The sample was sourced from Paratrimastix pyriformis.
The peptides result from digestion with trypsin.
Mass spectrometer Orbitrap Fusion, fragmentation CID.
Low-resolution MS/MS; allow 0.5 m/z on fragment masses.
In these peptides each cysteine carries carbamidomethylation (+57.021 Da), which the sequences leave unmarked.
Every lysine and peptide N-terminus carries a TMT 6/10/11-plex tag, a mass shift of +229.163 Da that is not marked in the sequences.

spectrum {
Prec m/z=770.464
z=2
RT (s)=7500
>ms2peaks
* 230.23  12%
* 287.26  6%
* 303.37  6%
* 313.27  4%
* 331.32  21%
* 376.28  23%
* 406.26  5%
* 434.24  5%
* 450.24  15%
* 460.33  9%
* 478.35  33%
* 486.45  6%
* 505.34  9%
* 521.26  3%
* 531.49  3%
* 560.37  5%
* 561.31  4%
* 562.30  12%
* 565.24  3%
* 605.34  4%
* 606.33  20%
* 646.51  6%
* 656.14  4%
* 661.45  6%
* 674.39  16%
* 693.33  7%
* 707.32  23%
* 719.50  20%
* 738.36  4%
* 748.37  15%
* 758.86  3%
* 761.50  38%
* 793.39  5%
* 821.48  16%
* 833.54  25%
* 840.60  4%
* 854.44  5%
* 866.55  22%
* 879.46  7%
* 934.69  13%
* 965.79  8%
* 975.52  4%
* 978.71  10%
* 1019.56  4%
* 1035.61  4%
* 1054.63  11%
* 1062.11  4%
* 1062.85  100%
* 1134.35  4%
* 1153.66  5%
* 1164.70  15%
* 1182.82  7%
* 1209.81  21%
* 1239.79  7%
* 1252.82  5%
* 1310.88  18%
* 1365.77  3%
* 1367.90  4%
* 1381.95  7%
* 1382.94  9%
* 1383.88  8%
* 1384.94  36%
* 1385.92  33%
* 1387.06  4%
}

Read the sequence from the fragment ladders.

The 2+ precursor ion, m/z 770.464, has neutral mass 1538.913 Da.

y fragments, read from the C-terminus, starting with one water and one proton (19.018):
y1 376.28: +357.26 = K(+229.16)
y2 505.34: +129.06 = E
y3 606.33: +100.99 = T
y4 719.50: +113.17 = L/I
y5 866.55: +147.05 = F
y7 1062.85: +196.30 = a gap (could be P + V, in either order)
y8 1209.81: +146.96 = F
Step from the last y ion to MH+: 330.11 = T with the terminal +229.16

b series, read from the N-terminus, starting from a proton (1.007):
b1 331.32: +330.31 = T with the terminal +229.16
b2 478.35: +147.03 = F
b4 674.39: +196.04 = a gap (could be P + V, in either order)
b5 821.48: +147.09 = F
b6 934.69: +113.21 = L/I
b7 1035.61: +100.92 = T
b8 1164.70: +129.09 = E
From the last b ion to the whole peptide (MH+, less water): 357.21 = K(+229.16)

What the steps support is TF[gap 196.04]FLTEK; they leave the rest open. Leu and Ile weigh the same, so both are written L.

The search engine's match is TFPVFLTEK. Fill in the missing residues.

196.04 Da is PV, whose residues add up to 196.121.
Calculated mass 1538.911 Da; observed 1538.913 Da.

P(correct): 99%
Fragment annotation: a1 (303.37) | b1 (331.32) | y1 (376.28) | a2 (450.24) | b2-H2O (460.33) | b2 (478.35) | y2 (505.34) | y8 2+ (605.34) | y3 (606.33) | a4 (646.51) | b4 (674.39) | y4 (719.50) | prec-H2O 2+ (761.50) | b5 (821.48) | y5 (866.55) | b6 (934.69) | b7 (1035.61) | y7 (1062.85) | b8 (1164.70) | y8 (1209.81)